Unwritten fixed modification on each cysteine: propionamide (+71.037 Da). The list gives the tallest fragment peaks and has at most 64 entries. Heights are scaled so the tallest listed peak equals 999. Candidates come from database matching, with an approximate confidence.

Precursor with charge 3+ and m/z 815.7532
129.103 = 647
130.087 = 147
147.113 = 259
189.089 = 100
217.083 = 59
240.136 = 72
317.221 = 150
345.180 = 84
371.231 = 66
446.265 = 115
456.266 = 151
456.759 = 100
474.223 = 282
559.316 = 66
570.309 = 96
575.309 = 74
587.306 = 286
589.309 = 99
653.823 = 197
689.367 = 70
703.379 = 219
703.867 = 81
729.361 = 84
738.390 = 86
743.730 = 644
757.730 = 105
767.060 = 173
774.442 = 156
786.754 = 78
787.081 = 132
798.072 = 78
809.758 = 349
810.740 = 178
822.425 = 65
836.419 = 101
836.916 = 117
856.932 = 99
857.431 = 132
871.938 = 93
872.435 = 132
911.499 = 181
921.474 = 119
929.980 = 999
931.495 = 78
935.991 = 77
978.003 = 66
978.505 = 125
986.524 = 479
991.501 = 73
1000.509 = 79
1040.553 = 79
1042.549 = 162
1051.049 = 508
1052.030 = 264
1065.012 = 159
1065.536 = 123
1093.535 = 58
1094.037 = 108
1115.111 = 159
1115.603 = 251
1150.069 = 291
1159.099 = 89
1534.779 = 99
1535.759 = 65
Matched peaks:
y1 +K 147.113
y3 +GI 317.221
y4 +E 446.265
y5 +E 575.309
y7 +AK 774.442
y9 +EH 1040.553
y10 2+ +V 570.309
y16 2+ 929.980
y17 2+ +L 986.524
y18 2+ +E 1051.049
y19 2+ +K 1115.111
y19 3+ 743.730
b2 +SE 217.083
b3 +K 345.180
b4 +E 474.223
b5 +L 587.306
b8 +PAR 911.499
b10 2+ +HE 589.309
b11 2+ +E 653.823
b13 +VE 1534.779
b14 2+ +H 836.419
b15 2+ +A 871.938
b16 2+ +K 935.991
b17 2+ +E 1000.509
b18 2+ +E 1065.012
b19 2+ +G 1093.535
b20 2+ +I 1150.069
y1-H2O 129.103
y1-NH3 130.087
y14-H2O 2+ 836.916
y15-H2O 2+ 872.435
y16-NH3 2+ 921.474
y17-NH3 2+ 978.003
y18-NH3 2+ 1042.549
b17-H2O 2+ 991.501
a2 189.089
a5 559.316
prec-H2O 3+ 809.758
int KEL 371.231
y17-NH3 2+ 13C 978.505
b19 2+ 13C 1094.037
Candidate: SEKELPARHEEVEHAKEEGIK (confident, 99%)
Modifications: none
Backbone bonds with an ion: 16 of 20
Protein: Glutamate synthase (NADPH/NADH) small chain (SAMN02745219_02206, A0A1M6I5E3)
Protein positions: 318-338
Order taken from the database: S1-E2, P6-R8, H9-E10

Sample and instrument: The sample derives from Desulfofundulus sp. TPOSR. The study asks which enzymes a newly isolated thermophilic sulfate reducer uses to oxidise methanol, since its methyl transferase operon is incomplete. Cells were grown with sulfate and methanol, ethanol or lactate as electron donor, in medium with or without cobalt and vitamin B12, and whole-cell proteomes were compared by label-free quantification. Experimental condition: strain: TPOSR (DSM 110707); genome: GCF_011393055.1; material: cells; treatment: lactate (20 mM) as electron donor; time: mid-exponential phase. Proteins were subjected to digestion with trypsin. The spectra come from Orbitrap Exploris 480, and fragmentation was by HCD.